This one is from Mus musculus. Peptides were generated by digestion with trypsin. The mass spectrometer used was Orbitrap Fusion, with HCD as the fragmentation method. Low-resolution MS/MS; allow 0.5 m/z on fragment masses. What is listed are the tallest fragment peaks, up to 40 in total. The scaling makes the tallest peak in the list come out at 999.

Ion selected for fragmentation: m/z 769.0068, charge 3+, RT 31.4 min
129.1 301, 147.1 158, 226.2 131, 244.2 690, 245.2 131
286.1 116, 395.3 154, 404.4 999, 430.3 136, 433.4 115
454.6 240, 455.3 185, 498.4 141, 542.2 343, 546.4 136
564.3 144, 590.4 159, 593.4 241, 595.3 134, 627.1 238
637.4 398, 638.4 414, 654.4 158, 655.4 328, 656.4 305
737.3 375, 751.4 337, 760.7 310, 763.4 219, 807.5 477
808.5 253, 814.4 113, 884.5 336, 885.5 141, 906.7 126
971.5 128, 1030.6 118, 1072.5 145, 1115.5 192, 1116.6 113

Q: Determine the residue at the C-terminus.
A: Residue: lysine (K).

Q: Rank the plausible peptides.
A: RDSAYGSFSTC(triox)SSTPDHTLPK
Confidence: 85%
Alternative assignments: nothing close

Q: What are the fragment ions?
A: 129.1 = a1 or y1-H2O, 147.1 = y1, 226.2 = y2-H2O, 244.2 = y2, 404.4 = y7(2+), 430.3 = b4, 498.4 = y9(2+), 542.2 = y10(2+), 593.4 = b5, 595.3 = y5, 737.3 = b7, 763.4 = precursor-H2O(3+), 807.5 = y7, 808.5 = y7+i, 884.5 = b8, 885.5 = b8+i, 971.5 = b9, 1072.5 = b10

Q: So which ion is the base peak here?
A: That peak, m/z 404.4, is y7(2+): the last 7 residues (PDHTLPK), charge 2+.

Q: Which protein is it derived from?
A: Protein Shroom2 (Shroom2, A2ALU4), residues 211 to 231.

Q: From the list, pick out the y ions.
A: y1, y2, y5, y7, y9 and y10.

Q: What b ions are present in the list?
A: b4, b5, b7, b8, b9 and b10.